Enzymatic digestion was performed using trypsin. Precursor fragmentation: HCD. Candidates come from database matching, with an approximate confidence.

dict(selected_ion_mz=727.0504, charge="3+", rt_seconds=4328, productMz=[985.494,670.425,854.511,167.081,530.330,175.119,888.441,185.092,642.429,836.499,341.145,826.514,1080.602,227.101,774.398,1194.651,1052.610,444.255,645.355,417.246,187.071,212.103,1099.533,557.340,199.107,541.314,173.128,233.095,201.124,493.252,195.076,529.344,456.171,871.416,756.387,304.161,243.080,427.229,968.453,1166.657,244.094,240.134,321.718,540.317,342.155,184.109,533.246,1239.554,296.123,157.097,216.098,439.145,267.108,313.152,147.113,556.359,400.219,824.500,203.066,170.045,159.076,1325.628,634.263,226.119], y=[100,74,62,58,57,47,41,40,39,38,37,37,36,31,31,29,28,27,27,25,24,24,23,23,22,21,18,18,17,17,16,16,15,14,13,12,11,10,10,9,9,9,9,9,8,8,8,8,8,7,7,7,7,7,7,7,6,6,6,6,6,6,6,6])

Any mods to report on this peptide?
No modifications to list.

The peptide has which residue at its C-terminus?
Arginine [R].

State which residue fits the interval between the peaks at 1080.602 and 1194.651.
Taking the difference yields 114.049, in agreement with asparagine (N), residue mass 114.043.

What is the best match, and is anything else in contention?
VTSRIIPSPENPNEDILER
Probability: 0.99

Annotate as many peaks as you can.
157.097 is internal PS-CO, 167.081 is internal PS-H2O, 173.128 is a2, 175.119 is y1, 184.109 is internal NP-CO, 185.092 is internal PS, 199.107 is internal PE-CO, 201.124 is b2, 212.103 is internal NP, 216.098 is internal EN-CO, 227.101 is internal PE, 244.094 is internal EN, 304.161 is y2, 341.145 is internal PEN, 400.219 is y3-NH3, 417.246 is y3, 427.229 is b4-NH3, 444.255 is b4, 456.171 is internal PNED, 493.252 is y8++, 529.344 is a5, 530.330 is y4, 540.317 is b5-NH3, 557.340 is b5, 642.429 is a6, 645.355 is y5, 670.425 is b6, 756.387 is y6-H2O, 774.398 is y6, 826.514 is a8, 836.499 is b8-H2O, 854.511 is b8, 871.416 is y7-NH3, 888.441 is y7, 985.494 is y8, 1052.610 is a10, 1080.602 is b10, 1099.533 is y9, 1166.657 is a11, 1194.651 is b11, 1325.628 is y11

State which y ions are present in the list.
y1, y2, y3, y4, y5, y6, y7, y8, y9 and y11.

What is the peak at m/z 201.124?
You are looking at b2 at m/z 201.124, which corresponds to the first 2 residues (VT), charge 1+.

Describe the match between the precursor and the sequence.
The calculated m/z equals 727.0500; accordingly, the error equals +0.6 ppm.

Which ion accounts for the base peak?
Ion y8 is the peak at m/z 985.494: the last 8 residues (PNEDILER), charge 1+.